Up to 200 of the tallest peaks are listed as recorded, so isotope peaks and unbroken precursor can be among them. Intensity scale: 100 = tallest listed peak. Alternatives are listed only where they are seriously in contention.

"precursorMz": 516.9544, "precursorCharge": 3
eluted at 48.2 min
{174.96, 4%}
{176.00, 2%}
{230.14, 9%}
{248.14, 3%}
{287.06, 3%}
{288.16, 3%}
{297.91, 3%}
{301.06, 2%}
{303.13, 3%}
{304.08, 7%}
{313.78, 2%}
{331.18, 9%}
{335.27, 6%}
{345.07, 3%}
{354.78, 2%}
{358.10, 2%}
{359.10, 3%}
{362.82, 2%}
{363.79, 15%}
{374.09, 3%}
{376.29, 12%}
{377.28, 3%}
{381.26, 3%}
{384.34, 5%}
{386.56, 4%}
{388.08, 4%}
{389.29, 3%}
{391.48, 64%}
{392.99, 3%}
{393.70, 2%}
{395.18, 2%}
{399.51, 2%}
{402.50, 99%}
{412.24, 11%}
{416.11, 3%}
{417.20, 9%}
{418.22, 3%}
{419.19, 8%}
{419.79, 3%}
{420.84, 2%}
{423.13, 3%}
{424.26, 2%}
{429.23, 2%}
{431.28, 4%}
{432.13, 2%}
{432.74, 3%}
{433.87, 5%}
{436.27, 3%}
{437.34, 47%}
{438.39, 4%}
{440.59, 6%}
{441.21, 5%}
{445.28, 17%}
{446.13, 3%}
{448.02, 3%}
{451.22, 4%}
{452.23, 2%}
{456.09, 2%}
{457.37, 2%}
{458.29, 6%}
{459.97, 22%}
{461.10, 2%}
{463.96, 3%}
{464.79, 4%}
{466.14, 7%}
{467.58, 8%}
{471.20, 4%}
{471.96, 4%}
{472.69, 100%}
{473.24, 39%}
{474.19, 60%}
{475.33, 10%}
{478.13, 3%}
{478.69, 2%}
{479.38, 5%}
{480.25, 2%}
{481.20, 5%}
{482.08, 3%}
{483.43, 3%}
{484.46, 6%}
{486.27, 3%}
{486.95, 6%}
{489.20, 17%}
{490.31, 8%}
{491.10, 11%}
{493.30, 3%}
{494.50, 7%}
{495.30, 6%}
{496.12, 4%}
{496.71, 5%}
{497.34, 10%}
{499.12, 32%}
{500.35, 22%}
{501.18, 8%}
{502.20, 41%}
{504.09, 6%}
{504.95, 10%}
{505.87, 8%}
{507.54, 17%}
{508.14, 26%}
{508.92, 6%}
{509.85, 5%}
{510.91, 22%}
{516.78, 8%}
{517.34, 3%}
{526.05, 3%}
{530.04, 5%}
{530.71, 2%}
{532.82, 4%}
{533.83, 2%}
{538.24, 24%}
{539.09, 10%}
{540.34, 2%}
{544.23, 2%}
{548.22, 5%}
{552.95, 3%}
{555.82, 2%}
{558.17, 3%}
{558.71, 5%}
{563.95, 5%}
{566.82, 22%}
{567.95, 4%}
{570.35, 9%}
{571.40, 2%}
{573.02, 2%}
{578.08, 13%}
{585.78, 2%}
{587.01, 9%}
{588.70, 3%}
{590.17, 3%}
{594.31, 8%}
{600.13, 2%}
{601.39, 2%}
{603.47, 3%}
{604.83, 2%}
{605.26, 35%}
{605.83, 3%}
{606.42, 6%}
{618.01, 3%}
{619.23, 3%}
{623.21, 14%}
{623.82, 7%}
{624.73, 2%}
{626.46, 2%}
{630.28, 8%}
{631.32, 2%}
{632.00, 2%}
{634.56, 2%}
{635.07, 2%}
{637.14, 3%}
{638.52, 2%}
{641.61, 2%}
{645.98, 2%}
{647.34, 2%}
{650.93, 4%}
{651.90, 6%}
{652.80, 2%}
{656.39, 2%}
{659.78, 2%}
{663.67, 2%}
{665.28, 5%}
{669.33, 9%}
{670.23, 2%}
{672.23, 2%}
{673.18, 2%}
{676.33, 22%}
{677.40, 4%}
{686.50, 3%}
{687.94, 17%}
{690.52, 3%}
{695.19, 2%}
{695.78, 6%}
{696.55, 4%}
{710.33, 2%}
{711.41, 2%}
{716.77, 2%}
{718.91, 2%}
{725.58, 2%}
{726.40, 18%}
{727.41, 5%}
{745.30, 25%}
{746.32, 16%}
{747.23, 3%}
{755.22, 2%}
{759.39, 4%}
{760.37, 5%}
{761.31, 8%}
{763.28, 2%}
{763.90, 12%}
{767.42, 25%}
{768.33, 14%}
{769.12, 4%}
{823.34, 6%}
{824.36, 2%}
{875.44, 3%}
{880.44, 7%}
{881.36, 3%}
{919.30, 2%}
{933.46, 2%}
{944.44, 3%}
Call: [TMT6plex]-ATPAVGFAMGLER
Posterior probability: 0.99
Chemical formula: C66[13C]4H114N17[15N]O19S
Theoretical neutral mass: 1547.8333 Da
Precursor mass error: +5.2 ppm
Matched intensity: 32%
Bond coverage: 10 of 12
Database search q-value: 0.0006
Species: Escherichia coli
Measured neutral mass: 1547.841 Da
Labelled peaks: 304.08 -> y2; 363.79 -> b6^2; 412.24 -> y7^2; 417.20 -> y3; 418.22 -> y3 M+1; 437.34 -> b7^2; 472.69 -> b8^2; 474.19 -> y4; 475.33 -> y4 M+1; 499.12 -> b3; 510.91 -> prec-18^3; 538.24 -> b9^2; 566.82 -> b10^2; 570.35 -> b4; 571.40 -> b4 M+1; 605.26 -> y5; 623.21 -> b11^2; 669.33 -> b5; 670.23 -> b5 M+1; 676.33 -> y6; 677.40 -> y6 M+1; 687.94 -> b12^2; 726.40 -> b6; 727.41 -> b6 M+1; 823.34 -> y7; 824.36 -> y7 M+1; 880.44 -> y8; 881.36 -> y8 M+1

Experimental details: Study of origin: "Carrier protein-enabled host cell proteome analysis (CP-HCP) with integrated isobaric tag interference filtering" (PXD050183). Sample: Escherichia coli. DH5-alpha E. coli grown in LB, lysed, trypsin-digested, TMT-labelled and multiplexed with varying carrier proteome and BSA; analysed on Orbitrap Fusion by data-dependent MS2 or SPS-MS3 with real-time search. Sample details: strain: DH5-alpha; material: cell lysate digest; medium: LB broth. enzyme=trypsin. Data were collected with CID fragmentation on Orbitrap Fusion. Expect fragment mass errors of up to 0.5 m/z.